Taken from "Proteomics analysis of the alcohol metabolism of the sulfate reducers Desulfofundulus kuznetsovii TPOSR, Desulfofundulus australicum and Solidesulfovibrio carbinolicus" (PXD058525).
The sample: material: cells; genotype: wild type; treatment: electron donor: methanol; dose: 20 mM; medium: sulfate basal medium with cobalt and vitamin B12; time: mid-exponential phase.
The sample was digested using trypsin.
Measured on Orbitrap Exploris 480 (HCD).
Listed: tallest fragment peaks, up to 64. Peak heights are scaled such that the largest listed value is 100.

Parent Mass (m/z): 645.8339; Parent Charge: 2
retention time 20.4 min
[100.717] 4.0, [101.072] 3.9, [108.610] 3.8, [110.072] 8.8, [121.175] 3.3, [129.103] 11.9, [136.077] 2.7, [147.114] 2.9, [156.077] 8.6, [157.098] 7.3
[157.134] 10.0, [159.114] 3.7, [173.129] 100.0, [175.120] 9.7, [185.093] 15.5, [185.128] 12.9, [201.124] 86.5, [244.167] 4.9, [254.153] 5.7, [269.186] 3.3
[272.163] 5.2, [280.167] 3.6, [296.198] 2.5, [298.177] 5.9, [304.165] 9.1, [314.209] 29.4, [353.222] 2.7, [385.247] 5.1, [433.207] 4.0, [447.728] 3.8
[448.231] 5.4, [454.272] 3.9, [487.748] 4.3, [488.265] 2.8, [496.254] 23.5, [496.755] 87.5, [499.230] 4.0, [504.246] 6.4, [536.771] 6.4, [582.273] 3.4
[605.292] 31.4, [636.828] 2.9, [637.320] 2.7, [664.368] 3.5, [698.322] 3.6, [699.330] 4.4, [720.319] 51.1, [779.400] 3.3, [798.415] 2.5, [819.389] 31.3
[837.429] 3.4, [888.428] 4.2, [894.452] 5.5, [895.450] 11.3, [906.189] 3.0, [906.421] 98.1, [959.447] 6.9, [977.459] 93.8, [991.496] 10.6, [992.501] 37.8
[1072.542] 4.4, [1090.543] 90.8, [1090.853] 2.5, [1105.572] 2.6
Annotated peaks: 175.120 = y1, 304.165 = y2, 433.207 = y3, 504.246 = y4, 605.292 = y5, 720.319 = y6, 819.389 = y7, 906.421 = y8, 977.459 = y9, 1090.543 = y10, 201.124 = b2, 314.209 = b3, 385.247 = b4, 959.447 = y9-H2O, 1072.542 = y10-H2O, 536.771 = y10-H2O++, 296.198 = b3-H2O, 454.272 = b5-H2O, 173.129 = a2, 636.828 = parent-H2O++, 637.320 = parent-NH3++, 157.134 = internal LA-CO, 185.128 = internal LA, 254.153 = internal LAS-H2O, 272.163 = internal LAS
Candidates:
1. TVLASVDTAEER (99%)
Elemental formula: C53H91N15O22
Monoisotopic mass: 1289.6463 Da
Mass error: +5.4 ppm
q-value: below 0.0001
Observed mass: 1289.653 Da
Probably co-isolated: SPIPPVAQAASGGH [z=2] - 156.077 = y1, 185.093 = b2, 298.177 = b3, 499.230 = y6, 698.322 = y8, 894.452 = y10, 991.496 = y11